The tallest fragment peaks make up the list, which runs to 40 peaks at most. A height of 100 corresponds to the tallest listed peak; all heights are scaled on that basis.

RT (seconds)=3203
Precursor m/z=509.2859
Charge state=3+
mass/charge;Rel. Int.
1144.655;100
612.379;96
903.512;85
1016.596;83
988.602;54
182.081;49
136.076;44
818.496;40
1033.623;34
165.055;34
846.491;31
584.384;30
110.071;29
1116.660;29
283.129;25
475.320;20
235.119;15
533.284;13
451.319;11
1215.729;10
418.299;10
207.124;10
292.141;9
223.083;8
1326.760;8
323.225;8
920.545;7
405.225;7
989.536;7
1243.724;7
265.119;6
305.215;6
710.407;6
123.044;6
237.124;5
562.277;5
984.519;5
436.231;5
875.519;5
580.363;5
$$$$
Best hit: [+304.2071]-IGHPHGLQVTY [0.99]
Molecular formula: C64[13C]7H109N17[15N]2O18
Theoretical neutral mass: 1524.8374 Da
Precursor mass error: -1.0 ppm
Intensity explained: 86%
Cleavages seen: 9 of 10
Precursor neutral mass: 1524.836 Da
Stretches of unproven order: P4-H5
Assigned peaks:
b8	1144.655
b3	612.379
b6	903.512
b7	1016.596
a7	988.602
y1	182.081
imm. Y	136.076
a5	818.496
b5	846.491
a3	584.384
imm. H	110.071
a8	1116.660
y2	283.129
b2	475.320
internal HP	235.119
internal PHGLQ	533.284
a9	1215.729
b1	418.299
internal HP-CO	207.124
internal GHP	292.141
b10-H2O	1326.760
internal PHGL	405.225
b9	1243.724
y2-H2O	265.119
intact tag	305.215
internal HGLQ	436.231
a6	875.519

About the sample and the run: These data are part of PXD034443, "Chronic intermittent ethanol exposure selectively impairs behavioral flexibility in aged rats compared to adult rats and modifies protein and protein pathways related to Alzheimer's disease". In terms of species, the sample is from Rattus norvegicus. Recorded for this sample: material: hippocampus; time: young adult (8 weeks old at start); tmt mix: ethanol gavage and water gavage rats; fraction: 5. Digested with trypsin. Recorded on Q Exactive HF.